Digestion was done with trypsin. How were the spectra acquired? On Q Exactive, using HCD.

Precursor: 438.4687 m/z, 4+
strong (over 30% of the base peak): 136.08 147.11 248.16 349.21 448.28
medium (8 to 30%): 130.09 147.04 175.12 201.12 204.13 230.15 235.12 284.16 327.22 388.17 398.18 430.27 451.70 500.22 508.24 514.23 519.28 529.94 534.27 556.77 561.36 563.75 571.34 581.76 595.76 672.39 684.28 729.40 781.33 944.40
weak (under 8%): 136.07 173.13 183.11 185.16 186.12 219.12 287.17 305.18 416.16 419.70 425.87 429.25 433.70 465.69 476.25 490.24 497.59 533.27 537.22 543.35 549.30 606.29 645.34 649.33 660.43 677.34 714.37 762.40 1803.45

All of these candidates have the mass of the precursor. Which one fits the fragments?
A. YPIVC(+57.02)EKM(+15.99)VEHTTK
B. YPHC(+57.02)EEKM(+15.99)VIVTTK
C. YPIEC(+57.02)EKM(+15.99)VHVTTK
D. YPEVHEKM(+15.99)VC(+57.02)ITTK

B, YPHC(+57.02)EEKM(+15.99)VIVTTK. b and y ions matched: 6 for A, 12 for B, 6 for C and 5 for D.

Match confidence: 0.99
Fragment matches: 136.08 is imm Y; 448.28 is y4; 349.21 is y3; 147.11 is y1; 248.16 is y2; 235.12 is internal PH; 130.09 is y1-NH3; 944.40 is b7; 595.76 is b9^2; 230.15 is y2-H2O; 529.94 is y13^3; 430.27 is y4-H2O; 201.12 is internal VT; 561.36 is y5; 781.33 is internal PHC(+57.02)EEK; 398.18 is b3; 537.22 is b8-H2O^2; 543.35 is y5-H2O; 173.13 is internal VT-CO; 677.34 is y11^2; 660.43 is y6; 645.34 is y11-CH4SO^2; 497.59 is y12^3; 183.11 is internal VT-H2O